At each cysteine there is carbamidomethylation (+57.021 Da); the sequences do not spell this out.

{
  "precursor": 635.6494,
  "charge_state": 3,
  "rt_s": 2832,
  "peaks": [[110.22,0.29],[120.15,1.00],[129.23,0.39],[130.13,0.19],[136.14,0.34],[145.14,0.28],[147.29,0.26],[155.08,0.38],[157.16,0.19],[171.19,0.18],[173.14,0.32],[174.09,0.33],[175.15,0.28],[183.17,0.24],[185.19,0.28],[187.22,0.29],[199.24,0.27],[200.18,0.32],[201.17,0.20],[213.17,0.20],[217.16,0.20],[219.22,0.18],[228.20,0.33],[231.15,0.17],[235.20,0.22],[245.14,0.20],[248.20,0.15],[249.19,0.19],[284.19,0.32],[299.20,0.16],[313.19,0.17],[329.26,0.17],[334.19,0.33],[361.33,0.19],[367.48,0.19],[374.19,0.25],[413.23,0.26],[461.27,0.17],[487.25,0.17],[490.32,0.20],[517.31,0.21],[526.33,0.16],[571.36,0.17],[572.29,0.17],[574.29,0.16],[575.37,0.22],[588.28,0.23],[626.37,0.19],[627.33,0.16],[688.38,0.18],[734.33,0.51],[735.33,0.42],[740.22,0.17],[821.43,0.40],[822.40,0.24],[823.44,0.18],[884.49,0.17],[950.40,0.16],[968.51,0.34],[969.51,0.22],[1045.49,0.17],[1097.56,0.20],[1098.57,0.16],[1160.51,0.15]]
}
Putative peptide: ADFALGGITATM[Oxidation]VDLHEK, probability 0.90
Chemical formula: C83H133N21O28S | Share of listed intensity explained: 23% | Bond coverage: 7 of 17 | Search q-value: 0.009 | Protein: Citrate lyase alpha chain (citF, P75726) | Neutral mass: 1903.926 Da | Order not fixed by the main ion series: A1-D2, A4-G6, G7-I8, T9-D14, H16-E17
What each peak is: 110.22 imm H, 120.15 imm F, 129.23 y1-H2O, 147.29 y1, 187.22 b2, 334.19 b3, 413.23 y3, 490.32 a5, 526.33 y4, 575.37 b6, 1160.51 y10

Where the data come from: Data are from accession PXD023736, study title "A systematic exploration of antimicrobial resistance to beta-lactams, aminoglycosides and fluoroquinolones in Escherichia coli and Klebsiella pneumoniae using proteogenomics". The sample was prepared from Escherichia coli. The sample: material: cell pellet; medium: Mueller-Hinton II broth; time: overnight culture. Enzyme used for proteolysis: trypsin. The instrument in this experiment was Orbitrap Fusion Lumos; ions were fragmented by HCD. Fragment tolerance: 0.5 m/z.